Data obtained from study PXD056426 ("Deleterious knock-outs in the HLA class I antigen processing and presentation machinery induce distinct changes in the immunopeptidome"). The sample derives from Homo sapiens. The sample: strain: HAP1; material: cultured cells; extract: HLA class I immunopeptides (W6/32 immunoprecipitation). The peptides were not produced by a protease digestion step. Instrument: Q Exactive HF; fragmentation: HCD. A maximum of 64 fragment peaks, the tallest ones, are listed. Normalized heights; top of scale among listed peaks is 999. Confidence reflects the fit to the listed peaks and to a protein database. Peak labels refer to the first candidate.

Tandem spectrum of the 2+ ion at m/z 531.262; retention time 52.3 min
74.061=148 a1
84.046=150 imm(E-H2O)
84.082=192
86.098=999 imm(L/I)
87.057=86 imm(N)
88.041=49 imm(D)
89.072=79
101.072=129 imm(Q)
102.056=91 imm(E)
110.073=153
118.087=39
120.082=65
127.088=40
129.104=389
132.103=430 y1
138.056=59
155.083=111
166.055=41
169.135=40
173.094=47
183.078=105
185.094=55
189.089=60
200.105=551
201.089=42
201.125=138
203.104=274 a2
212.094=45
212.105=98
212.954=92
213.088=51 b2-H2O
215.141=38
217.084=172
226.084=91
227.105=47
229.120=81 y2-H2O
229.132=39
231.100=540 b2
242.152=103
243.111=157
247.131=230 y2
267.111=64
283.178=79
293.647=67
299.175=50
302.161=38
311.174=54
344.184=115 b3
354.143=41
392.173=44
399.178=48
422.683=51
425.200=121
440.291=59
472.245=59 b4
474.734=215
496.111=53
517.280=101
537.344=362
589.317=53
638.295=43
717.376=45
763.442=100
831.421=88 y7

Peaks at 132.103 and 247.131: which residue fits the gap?
Delta = 115.028; match: aspartate (D) (residue mass 115.027).

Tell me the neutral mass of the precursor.
Applying (m/z − 1.00728) × 2 yields 1060.509 Da.

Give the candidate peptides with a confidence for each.
TEIQNQTDL - 90%

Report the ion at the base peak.
That's imm(L/I) at m/z 86.098, in other words the immonium ion of leucine or isoleucine.

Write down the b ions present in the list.
b2, b3 and b4.